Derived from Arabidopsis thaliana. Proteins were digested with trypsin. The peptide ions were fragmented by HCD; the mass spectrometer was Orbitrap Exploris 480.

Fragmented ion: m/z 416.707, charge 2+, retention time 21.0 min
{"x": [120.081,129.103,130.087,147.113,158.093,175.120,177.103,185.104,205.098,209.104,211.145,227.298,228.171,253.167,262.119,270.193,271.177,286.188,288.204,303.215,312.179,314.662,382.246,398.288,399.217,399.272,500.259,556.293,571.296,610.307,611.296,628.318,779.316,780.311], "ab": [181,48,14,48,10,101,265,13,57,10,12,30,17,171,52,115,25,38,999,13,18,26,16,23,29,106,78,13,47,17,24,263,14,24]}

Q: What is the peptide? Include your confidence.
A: GFGATSHR [0.99]

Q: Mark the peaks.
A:
mz,ion
120.081,immonium F
158.093,y1-NH3
175.120,y1
177.103,a2
205.098,b2
262.119,b3
312.179,y2
314.662,y6++
500.259,y4
571.296,y5
610.307,y6-H2O
611.296,y6-NH3
628.318,y6

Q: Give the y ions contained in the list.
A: y1, y2, y4, y5 and y6.

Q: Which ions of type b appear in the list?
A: b2 and b3.